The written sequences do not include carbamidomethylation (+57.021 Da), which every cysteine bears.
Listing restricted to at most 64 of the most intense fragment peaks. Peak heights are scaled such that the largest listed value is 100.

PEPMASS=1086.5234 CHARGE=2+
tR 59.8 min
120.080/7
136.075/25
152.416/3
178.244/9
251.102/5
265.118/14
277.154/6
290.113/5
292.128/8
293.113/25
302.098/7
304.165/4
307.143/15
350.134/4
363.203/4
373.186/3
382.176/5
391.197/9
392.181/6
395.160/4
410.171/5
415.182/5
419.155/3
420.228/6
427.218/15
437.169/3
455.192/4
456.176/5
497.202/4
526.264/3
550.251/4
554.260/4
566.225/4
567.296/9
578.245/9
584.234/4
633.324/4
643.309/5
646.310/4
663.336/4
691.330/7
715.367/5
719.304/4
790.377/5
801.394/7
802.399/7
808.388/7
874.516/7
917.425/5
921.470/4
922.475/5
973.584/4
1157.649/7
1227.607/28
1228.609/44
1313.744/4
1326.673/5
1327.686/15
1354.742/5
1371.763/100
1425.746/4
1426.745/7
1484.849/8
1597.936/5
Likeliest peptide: YEYSGFVVPTLDSFFICK
Conf.: firm, 99%
Chemical formula: C104H146N20O29S | Error: +1.7 ppm | Cleavages seen: 9 of 17 | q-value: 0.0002 | Precursor neutral mass: 2171.032 Da | Order not fixed by the main ion series: Y1-E2, S4-F6, P9-D12, S13-F14, C17-K18
Fragment ions: imm. F = 120.080; imm. Y = 136.075; a2 = 265.118; y2-NH3 = 290.113; int. SGF = 292.128; b2 = 293.113; int. GFV = 304.165; y2 = 307.143; int. DSF = 350.134; int. SFF = 382.176; int. SGFV = 391.197; y3 = 420.228; int. PTLD = 427.218; int. EYSG = 437.169; int. YSGF = 455.192; b3 = 456.176; int. DSFF = 497.202; y4 = 567.296; y6 = 801.394; y10 = 1227.607; y11 = 1326.673; y12 = 1425.746; y12 isotope = 1426.745

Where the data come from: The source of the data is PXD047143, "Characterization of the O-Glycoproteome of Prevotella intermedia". Source species: Prevotella intermedia ATCC 25611 = DSM 20706. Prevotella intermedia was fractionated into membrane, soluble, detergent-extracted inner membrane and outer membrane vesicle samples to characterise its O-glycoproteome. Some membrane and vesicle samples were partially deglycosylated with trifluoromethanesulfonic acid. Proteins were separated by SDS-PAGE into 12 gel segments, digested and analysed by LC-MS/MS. Sample details: strain: ATCC 25611. The proteins had been digested by trypsin. Spectra were recorded on Orbitrap Fusion Lumos using HCD fragmentation.